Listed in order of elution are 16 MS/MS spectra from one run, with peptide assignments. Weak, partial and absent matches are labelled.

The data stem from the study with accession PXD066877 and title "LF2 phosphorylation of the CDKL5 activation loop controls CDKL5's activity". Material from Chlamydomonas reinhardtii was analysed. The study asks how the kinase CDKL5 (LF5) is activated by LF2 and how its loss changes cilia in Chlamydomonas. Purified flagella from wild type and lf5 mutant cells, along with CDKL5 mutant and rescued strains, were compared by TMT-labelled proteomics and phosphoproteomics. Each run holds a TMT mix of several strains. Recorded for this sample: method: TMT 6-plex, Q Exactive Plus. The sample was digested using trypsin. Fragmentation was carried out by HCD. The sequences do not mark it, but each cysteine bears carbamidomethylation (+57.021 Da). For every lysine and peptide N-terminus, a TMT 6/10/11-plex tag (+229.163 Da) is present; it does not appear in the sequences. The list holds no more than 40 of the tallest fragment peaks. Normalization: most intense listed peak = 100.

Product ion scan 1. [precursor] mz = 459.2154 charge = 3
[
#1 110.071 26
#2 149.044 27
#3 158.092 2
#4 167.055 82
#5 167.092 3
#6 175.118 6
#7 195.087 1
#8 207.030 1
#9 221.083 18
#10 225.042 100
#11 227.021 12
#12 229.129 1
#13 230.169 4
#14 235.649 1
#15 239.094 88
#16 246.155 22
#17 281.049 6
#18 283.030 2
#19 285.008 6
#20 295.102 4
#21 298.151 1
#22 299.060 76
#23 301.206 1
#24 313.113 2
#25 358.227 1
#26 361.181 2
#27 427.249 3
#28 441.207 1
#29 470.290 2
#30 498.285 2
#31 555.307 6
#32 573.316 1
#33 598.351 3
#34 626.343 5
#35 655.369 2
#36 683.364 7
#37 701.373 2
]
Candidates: {"AGS(+79.97)AGAGHPDAR": "near certain, 99%"}
Bonds covered: 6 of 11
Protein: C2 domain-containing protein (CHLRE_06g254850v5, A0A2K3DM86)
Neutral mass: 1374.624 Da
Fragment annotation: 175.118 (y1), 246.155 (y2), 361.181 (y3), 298.151 (y5++), 301.206 (b1), 358.227 (b2), 158.092 (y1-NH3), 229.129 (y2-NH3), 441.207 (y4-NH3), 427.249 (b3-H3PO4), 498.285 (b4-H3PO4), 555.307 (b5-H3PO4), 626.343 (b6-H3PO4), 683.364 (b7-H3PO4), 110.071 (imm(H)), 230.169 (tag ion)

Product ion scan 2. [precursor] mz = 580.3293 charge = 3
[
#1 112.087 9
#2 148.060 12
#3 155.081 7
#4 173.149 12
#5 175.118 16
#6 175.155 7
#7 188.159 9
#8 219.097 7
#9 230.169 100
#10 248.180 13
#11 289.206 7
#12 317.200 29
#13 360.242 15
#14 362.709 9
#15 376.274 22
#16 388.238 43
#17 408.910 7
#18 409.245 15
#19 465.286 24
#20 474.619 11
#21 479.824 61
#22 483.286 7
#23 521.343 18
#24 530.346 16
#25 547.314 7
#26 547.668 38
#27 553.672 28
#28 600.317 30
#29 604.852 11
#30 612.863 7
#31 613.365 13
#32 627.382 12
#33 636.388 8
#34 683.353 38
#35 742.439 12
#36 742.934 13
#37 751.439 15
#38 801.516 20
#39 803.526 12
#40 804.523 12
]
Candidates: {"SAPDT(+79.97)PQKK": "near certain, 99%"}
Bonds covered: 5 of 8
Protein: Uncharacterized protein (CHLRE_09g389150v5, A0A2K3DDM6)
Neutral mass: 1737.966 Da
Fragment annotation: 376.274 (y1), 479.824 (y4++), 317.200 (b1), 388.238 (b2), 600.317 (b4), 521.343 (y5-H3PO4++), 627.382 (y7-H3PO4++), 683.353 (b5-H3PO4), 289.206 (a1), 360.242 (a2), 547.668 (prec-H3PO4+++), 230.169 (tag ion)

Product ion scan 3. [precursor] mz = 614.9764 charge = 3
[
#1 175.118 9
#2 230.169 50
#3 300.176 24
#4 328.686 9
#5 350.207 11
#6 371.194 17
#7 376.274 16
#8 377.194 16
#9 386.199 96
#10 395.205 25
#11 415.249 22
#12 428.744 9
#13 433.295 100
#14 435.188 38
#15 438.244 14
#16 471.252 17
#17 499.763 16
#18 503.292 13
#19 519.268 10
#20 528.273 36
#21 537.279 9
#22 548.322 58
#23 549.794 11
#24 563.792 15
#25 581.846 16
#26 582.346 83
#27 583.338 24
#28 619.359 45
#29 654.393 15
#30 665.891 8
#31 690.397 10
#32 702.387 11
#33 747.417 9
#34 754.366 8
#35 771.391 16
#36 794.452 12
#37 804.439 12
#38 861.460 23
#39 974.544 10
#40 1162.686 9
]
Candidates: {"RGSS(+79.97)GDLGGGAADGK": "toss-up, 60%", "RGS(+79.97)SGDLGGGAADGK": "long shot, 35%"}
Protein: TmcB/TmcC TPR repeats domain-containing protein (CHLRE_01g004157v5, A0A2K3E4W9)
Neutral mass: 1841.907 Da
Fragment annotation (top candidate): 376.274 (y1), 433.295 (y2), 548.322 (y3), 619.359 (y4), 690.397 (y5), 747.417 (y6), 804.439 (y7), 861.460 (y8), 974.544 (y9), 435.188 (b6++), 300.176 (b4-H3PO4++), 328.686 (b5-H3PO4++), 771.391 (b6-H3PO4), 386.199 (b6-H3PO4++), 471.252 (b8-H3PO4++), 499.763 (b9-H3PO4++), 528.273 (b10-H3PO4++), 563.792 (b11-H3PO4++), 230.169 (tag ion)

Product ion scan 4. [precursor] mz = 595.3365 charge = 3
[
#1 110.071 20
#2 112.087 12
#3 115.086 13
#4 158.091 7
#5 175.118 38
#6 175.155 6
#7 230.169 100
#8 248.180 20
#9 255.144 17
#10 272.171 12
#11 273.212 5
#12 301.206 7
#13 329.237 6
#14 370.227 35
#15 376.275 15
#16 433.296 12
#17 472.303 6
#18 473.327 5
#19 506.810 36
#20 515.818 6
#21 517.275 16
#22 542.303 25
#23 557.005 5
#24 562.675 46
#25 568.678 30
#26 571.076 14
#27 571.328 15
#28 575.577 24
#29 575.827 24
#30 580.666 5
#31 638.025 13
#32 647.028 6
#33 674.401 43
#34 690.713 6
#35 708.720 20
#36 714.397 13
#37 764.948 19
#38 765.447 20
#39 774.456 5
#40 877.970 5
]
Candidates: {"VEKQS(+79.97)PGSGK": "near certain, 99%"}
Bonds covered: 5 of 9
Protein: Uncharacterized protein (CHLRE_16g657650v5, A8J8I8)
Neutral mass: 1782.988 Da
Fragment annotation: 376.275 (y1), 433.296 (y2), 674.401 (y5), 329.237 (b1), 472.303 (b4++), 506.810 (b5-H3PO4++), 562.675 (prec-H3PO4+++), 230.169 (tag ion)

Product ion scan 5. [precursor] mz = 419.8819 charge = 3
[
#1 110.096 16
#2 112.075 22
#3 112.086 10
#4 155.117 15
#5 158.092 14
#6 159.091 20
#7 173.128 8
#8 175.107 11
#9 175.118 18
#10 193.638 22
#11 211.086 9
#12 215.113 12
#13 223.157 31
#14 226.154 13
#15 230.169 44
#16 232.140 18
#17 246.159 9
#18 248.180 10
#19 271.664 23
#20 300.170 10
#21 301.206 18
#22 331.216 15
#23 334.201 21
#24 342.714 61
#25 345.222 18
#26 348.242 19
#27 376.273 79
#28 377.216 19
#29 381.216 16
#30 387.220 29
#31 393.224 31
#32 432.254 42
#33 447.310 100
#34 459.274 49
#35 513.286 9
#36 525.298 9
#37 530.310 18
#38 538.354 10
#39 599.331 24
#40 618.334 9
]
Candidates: {"RSS(+79.97)WSIGR": "toss-up, 55%", "RS(+79.97)SWSIGR": "toss-up, 40%"}
Protein: Uncharacterized protein (CHLRE_12g508100v5, A8IK96)
Neutral mass: 1256.624 Da
Fragment annotation (top candidate): 175.118 (y1), 232.140 (y2), 345.222 (y3), 432.254 (y4), 618.334 (y5), 193.638 (b1++), 158.092 (y1-NH3), 215.113 (y2-NH3), 271.664 (b3-H3PO4++), 387.220 (prec-H3PO4+++), 112.086 (imm(R-NH3)), 159.091 (imm(W)), 230.169 (tag ion)

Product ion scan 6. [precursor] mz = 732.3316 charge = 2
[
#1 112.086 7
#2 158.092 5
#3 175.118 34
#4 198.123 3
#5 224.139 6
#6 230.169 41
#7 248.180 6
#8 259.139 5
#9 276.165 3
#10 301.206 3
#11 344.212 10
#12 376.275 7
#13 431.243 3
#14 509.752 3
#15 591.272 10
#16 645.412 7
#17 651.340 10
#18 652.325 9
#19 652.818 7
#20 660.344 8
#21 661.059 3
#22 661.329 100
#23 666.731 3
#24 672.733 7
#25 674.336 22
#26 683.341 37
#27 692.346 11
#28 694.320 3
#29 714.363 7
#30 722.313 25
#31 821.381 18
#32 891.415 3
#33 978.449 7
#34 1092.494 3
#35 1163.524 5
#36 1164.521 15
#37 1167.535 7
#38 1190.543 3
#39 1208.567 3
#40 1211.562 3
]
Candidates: {"NSCMVTS(+79.97)VTR": "likely, 65%", "NSCMVT(+79.97)SVTR": "long shot, 35%"}
Protein: Uncharacterized protein (CHLRE_12g485000v5, A8JHR6)
Neutral mass: 1462.649 Da
Fragment annotation (top candidate): 175.118 (y1), 276.165 (y2), 344.212 (b1), 431.243 (b2), 591.272 (b3), 722.313 (b4), 821.381 (b5), 158.092 (y1-NH3), 259.139 (y2-NH3), 694.320 (a4), 683.341 (prec-H3PO4++), 112.086 (imm(R-NH3)), 230.169 (tag ion)

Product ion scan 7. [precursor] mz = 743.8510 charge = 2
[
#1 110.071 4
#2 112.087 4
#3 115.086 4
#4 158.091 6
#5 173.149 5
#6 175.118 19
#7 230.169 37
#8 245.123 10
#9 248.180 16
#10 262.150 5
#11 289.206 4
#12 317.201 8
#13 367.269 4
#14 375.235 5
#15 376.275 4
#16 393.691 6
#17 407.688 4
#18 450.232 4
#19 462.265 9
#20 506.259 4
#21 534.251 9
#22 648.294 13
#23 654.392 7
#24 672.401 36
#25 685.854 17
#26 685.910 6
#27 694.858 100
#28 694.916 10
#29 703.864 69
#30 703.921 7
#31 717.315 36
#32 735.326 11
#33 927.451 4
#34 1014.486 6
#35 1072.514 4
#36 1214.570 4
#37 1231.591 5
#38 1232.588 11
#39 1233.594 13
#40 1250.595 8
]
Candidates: {"SGCNS(+79.97)PISLSR": "near certain, 99%"}
Bonds covered: 8 of 10
Protein: Uncharacterized protein (CHLRE_16g683100v5, A0A2K3CUX6)
Neutral mass: 1485.687 Da
Fragment annotation: 175.118 (y1), 262.150 (y2), 375.235 (y3), 462.265 (y4), 672.401 (y6), 317.201 (b1), 534.251 (b3), 648.294 (b4), 158.091 (y1-NH3), 245.123 (y2-NH3), 654.392 (y6-H2O), 1072.514 (y10-H3PO4), 717.315 (b5-H3PO4), 927.451 (b7-H3PO4), 1014.486 (b8-H3PO4), 289.206 (a1), 506.259 (a3), 694.858 (prec-H3PO4++), 735.326 (prec-NH3++), 112.087 (imm(R-NH3)), 230.169 (tag ion)

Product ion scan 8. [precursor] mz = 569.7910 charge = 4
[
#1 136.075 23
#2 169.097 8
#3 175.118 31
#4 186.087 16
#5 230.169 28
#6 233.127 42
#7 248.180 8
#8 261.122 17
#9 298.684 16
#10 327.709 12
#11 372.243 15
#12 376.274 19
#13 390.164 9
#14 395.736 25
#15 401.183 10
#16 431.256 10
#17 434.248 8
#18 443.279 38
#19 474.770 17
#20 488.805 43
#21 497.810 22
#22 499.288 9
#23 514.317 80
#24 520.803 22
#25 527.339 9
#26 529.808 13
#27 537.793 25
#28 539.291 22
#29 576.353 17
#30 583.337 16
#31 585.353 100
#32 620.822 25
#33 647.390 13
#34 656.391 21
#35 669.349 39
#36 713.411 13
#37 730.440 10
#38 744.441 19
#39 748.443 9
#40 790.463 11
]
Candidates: {"AAAAAAGQPYESAPPS(+79.97)PVRR": "near certain, 99%"}
Bonds covered: 8 of 19
Protein: Uncharacterized protein (CHLRE_06g275950v5, A0A2K3DNN1)
Neutral mass: 2275.135 Da
Fragment annotation: 175.118 (y1), 527.339 (y4), 372.243 (b2), 443.279 (b3), 514.317 (b4), 585.353 (b5), 656.391 (b6), 713.411 (b7), 298.684 (y5-H3PO4++), 790.463 (y7-H3PO4), 395.736 (y7-H3PO4++), 431.256 (y8-H3PO4++), 474.770 (y9-H3PO4++), 539.291 (y10-H3PO4++), 620.822 (y11-H3PO4++), 669.349 (y12-H3PO4++), 169.097 (int. AP), 186.087 (int. GQ), 233.127 (int. PY-CO), 261.122 (int. PY), 390.164 (int. PYE), 136.075 (imm(Y)), 230.169 (tag ion)

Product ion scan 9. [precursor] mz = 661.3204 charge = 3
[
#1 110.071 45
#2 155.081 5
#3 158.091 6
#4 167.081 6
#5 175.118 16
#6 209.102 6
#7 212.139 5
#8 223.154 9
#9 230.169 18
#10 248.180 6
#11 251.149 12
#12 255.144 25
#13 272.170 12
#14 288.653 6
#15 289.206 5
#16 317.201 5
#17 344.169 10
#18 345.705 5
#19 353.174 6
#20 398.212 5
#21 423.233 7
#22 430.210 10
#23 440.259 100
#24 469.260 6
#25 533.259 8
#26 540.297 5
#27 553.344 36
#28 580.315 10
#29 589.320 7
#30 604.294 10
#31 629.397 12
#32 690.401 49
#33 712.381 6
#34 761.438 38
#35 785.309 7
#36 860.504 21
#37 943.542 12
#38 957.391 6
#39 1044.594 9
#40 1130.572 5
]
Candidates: {"SM(+15.99)S(+79.97)ATATM(+15.99)VAHLPAPR": "very likely, 90%"}
Bonds covered: 8 of 15
Protein: Uncharacterized protein (CHLRE_01g049300v5, A0A2K3E7X6)
Neutral mass: 1980.939 Da
Fragment annotation: 175.118 (y1), 272.170 (y2), 440.259 (y4), 553.344 (y5), 690.401 (y6), 345.705 (y6++), 761.438 (y7), 860.504 (y8), 317.201 (b1), 158.091 (y1-NH3), 255.144 (y2-NH3), 423.233 (y4-NH3), 943.542 (y9-CH4SO), 1044.594 (y10-CH4SO), 533.259 (b3-H3PO4), 604.294 (b4-H3PO4), 785.309 (b5-H2O), 957.391 (b7-H2O), 289.206 (a1), 209.102 (int. AH), 223.154 (int. HL-CO), 251.149 (int. HL), 110.071 (imm(H)), 230.169 (tag ion)

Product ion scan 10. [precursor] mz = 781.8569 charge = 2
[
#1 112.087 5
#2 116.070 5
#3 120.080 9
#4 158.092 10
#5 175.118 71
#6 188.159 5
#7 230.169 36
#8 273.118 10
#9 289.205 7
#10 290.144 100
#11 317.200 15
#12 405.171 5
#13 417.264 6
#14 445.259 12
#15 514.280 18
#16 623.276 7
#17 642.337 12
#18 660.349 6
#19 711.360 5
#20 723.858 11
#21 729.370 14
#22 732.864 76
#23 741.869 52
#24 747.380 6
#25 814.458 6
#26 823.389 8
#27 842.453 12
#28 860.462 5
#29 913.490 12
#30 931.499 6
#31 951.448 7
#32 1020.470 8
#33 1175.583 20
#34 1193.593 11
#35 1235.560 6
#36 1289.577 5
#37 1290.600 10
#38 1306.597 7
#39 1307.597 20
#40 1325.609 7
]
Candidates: {"SQS(+79.97)QSLAFDDR": "near certain, 98%"}
Bonds covered: 8 of 10
Protein: Pyruvate kinase (CHLRE_05g234700v5, A0A2K3DST4)
Neutral mass: 1561.699 Da
Fragment annotation: 175.118 (y1), 290.144 (y2), 405.171 (y3), 623.276 (y5), 823.389 (y7), 951.448 (y8), 317.200 (b1), 445.259 (b2), 158.092 (y1-NH3), 273.118 (y2-NH3), 1020.470 (y9-H3PO4), 514.280 (b3-H3PO4), 642.337 (b4-H3PO4), 729.370 (b5-H3PO4), 842.453 (b6-H3PO4), 913.490 (b7-H3PO4), 1175.583 (b9-H3PO4), 1290.600 (b10-H3PO4), 289.205 (a1), 417.264 (a2), 732.864 (prec-H3PO4++), 112.087 (imm(R-NH3)), 120.080 (imm(F)), 230.169 (tag ion)

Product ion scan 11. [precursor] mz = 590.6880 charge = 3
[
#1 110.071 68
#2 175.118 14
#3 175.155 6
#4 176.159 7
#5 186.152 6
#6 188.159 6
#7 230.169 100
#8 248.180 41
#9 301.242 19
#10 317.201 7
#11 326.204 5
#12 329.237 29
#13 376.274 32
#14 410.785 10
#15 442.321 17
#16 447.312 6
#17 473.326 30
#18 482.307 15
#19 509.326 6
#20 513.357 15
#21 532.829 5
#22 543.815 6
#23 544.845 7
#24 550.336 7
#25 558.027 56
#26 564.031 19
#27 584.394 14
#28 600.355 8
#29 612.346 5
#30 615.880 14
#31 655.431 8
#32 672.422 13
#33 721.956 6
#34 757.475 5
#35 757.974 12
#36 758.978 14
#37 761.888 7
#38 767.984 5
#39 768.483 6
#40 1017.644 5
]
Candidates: {"VLAAAGAS(+79.97)SKK": "very likely, 95%", "VLAAAGASS(+79.97)KK": "long shot, 5%"}
Bonds covered: 7 of 10
Protein: Uncharacterized protein (CHLRE_16g679700v5, A0A2K3CV68)
Neutral mass: 1769.042 Da
Fragment annotation (top candidate): 376.274 (y1), 410.785 (y3++), 329.237 (b1), 442.321 (b2), 513.357 (b3), 584.394 (b4), 655.431 (b5), 1017.644 (y6-H3PO4), 509.326 (y6-H3PO4++), 544.845 (y7-H3PO4++), 615.880 (y9-H3PO4++), 672.422 (y10-H3PO4++), 301.242 (a1), 558.027 (prec-H3PO4+++), 230.169 (tag ion)

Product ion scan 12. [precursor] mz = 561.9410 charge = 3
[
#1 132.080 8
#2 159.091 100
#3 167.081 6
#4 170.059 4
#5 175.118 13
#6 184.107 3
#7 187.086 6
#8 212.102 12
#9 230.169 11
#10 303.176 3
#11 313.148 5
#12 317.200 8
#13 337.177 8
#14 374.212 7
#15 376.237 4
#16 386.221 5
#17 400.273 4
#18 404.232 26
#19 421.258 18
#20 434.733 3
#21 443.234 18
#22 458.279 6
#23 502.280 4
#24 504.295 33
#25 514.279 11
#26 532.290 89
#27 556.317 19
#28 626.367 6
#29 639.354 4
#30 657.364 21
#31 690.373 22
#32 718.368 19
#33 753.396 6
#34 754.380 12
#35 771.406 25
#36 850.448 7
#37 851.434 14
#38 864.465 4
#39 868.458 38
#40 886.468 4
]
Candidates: {"SSQWPNTLS(+79.97)AQR": "near certain, 99%"}
Bonds covered: 7 of 11
Protein: Trichohyalin-plectin-homology domain-containing protein (CHLRE_02g078550v5, A0A2K3E0E3)
Neutral mass: 1682.801 Da
Fragment annotation: 175.118 (y1), 303.176 (y2), 374.212 (y3), 317.200 (b1), 404.232 (b2), 532.290 (b3), 718.368 (b4), 443.234 (y4-H3PO4), 556.317 (y5-H3PO4), 657.364 (y6-H3PO4), 771.406 (y7-H3PO4), 868.458 (y8-H3PO4), 434.733 (y8-H3PO4++), 386.221 (b2-H2O), 514.279 (b3-H2O), 376.237 (a2), 504.295 (a3), 690.373 (a4), 184.107 (int. PN-CO), 212.102 (int. PN), 313.148 (int. PNT), 159.091 (imm(W)), 230.169 (tag ion)

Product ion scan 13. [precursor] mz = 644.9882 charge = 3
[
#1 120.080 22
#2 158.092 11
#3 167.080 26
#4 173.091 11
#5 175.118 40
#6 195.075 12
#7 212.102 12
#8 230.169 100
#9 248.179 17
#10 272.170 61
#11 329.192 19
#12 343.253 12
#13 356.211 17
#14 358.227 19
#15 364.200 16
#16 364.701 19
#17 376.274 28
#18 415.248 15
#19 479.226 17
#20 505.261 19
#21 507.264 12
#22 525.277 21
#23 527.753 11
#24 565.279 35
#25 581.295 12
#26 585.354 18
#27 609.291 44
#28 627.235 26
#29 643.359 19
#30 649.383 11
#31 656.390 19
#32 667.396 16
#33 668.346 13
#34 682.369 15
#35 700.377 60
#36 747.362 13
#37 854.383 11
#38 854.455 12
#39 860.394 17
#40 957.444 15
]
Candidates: {"LGEGGGPGGGTGALPSS(+79.97)PR": "likely, 75%", "LGEGGGPGGGTGALPS(+79.97)SPR": "long shot, 15%"}
Protein: Uncharacterized protein (CHLRE_12g484450v5, A0A2K3D1Q4)
Neutral mass: 1931.943 Da
Fragment annotation (top candidate): 175.118 (y1), 272.170 (y2), 343.253 (b1), 643.359 (b5), 700.377 (b6), 854.455 (b8), 158.092 (y1-NH3), 525.277 (y5-H3PO4), 682.369 (b6-H2O), 212.102 (int. GGP), 230.169 (tag ion)

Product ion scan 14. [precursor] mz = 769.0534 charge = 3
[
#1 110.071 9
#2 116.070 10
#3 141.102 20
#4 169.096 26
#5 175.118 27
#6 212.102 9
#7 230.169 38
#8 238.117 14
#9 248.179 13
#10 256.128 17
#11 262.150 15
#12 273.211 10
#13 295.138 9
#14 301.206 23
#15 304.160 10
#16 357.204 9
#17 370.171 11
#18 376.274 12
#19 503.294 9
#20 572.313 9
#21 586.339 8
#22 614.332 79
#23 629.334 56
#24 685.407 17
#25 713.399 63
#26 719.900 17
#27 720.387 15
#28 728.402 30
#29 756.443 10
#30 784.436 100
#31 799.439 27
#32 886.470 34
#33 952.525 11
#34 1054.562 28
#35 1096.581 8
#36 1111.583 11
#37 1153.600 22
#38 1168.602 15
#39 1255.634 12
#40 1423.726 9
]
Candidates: {"APSEVAPASGGPASAVGS(+79.97)AAVSR": "near certain, 99%"}
Bonds covered: 10 of 22
Protein: Uncharacterized protein (CHLRE_01g019900v5, A0A2K3E5Z8)
Neutral mass: 2304.138 Da
Fragment annotation: 175.118 (y1), 262.150 (y2), 503.294 (y5), 301.206 (b1), 614.332 (b4), 713.399 (b5), 784.436 (b6), 952.525 (b8), 1096.581 (b10), 1153.600 (b11), 572.313 (y6-H3PO4), 629.334 (y7-H3PO4), 728.402 (y8-H3PO4), 799.439 (y9-H3PO4), 886.470 (y10-H3PO4), 1054.562 (y12-H3PO4), 1111.583 (y13-H3PO4), 1168.602 (y14-H3PO4), 1255.634 (y15-H3PO4), 1423.726 (y17-H3PO4), 273.211 (a1), 586.339 (a4), 685.407 (a5), 756.443 (a6), 141.102 (int. AP-CO), 169.096 (int. AP), 212.102 (int. GGP), 238.117 (int. PAS-H2O), 256.128 (int. PAS), 370.171 (int. PASGG), 230.169 (tag ion)

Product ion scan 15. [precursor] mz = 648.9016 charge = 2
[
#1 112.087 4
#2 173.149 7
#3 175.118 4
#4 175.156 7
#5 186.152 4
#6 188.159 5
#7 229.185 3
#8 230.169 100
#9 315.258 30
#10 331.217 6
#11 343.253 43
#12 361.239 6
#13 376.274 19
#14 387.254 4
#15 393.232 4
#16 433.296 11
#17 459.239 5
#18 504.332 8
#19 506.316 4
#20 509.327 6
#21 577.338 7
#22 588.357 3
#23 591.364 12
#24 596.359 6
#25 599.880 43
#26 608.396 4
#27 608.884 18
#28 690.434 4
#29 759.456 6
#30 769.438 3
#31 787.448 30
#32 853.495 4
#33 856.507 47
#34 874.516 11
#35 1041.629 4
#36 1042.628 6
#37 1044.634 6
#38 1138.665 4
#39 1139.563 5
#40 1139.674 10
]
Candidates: {"TLGSLGYK": "very likely, 90%"}
Bonds covered: 5 of 7
Neutral mass: 1295.789 Da
Fragment annotation: 376.274 (y1), 596.359 (y3), 853.495 (y6), 331.217 (b1), 588.357 (b4), 230.169 (tag ion)

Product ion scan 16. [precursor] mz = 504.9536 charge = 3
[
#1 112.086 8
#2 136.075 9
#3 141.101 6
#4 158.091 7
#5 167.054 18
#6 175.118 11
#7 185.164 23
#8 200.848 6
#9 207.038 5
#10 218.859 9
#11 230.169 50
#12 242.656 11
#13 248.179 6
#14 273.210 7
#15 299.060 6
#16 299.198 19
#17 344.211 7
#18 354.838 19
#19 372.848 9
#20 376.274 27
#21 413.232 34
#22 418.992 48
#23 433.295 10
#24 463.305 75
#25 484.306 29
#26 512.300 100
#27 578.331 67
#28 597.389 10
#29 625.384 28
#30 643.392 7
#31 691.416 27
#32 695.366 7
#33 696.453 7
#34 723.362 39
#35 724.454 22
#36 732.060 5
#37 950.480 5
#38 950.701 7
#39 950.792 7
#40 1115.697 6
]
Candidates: {"GGS(+79.97)VIVIDSK": "near certain, 99%"}
Bonds covered: 6 of 9
Protein: Thioredoxin H-type (TRXH, P80028)
Neutral mass: 1511.839 Da
Fragment annotation: 376.274 (y1), 463.305 (y2), 578.331 (y3), 691.416 (y4), 344.211 (b2), 723.362 (b5), 413.232 (b3-H3PO4), 512.300 (b4-H3PO4), 625.384 (b5-H3PO4), 724.454 (b6-H3PO4), 695.366 (a5), 230.169 (tag ion)